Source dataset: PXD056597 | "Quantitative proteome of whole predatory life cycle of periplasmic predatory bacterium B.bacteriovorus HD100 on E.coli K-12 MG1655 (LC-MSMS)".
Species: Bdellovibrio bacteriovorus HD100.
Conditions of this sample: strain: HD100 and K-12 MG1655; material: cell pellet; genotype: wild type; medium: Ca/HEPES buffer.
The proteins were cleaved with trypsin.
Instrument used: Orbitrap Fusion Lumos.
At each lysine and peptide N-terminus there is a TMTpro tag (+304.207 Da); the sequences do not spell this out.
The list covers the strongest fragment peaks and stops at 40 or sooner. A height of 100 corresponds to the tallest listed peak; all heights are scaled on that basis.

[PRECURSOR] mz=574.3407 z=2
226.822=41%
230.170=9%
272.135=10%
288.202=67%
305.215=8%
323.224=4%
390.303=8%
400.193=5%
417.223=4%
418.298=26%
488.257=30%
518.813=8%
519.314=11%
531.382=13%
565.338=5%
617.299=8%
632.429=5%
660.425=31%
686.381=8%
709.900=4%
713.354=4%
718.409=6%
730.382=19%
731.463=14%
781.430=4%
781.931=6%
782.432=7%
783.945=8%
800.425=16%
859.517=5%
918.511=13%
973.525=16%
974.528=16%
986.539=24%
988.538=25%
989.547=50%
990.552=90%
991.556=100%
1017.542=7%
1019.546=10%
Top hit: ILEAQNR
Match probability: 99%
PTMs: only the fixed ones
Calculated mass: 1146.6682 Da
Matched intensity: 26%
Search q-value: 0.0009
Organism: Bdellovibrio bacteriovorus
Neutral mass: 1146.667 Da
Stretches of unproven order: N6-R7
Peak identities: y2-NH3 (272.14), whole tag (305.22), a1 (390.30), y3-NH3 (400.19), y3 (417.22), b1 (418.30), y4 (488.26), b2 (531.38), prec-H2O++ (565.34), y5 (617.30), a3 (632.43), b3 (660.43), y6-NH3 (713.35), y6 (730.38), b4 (731.46), b5 (859.52)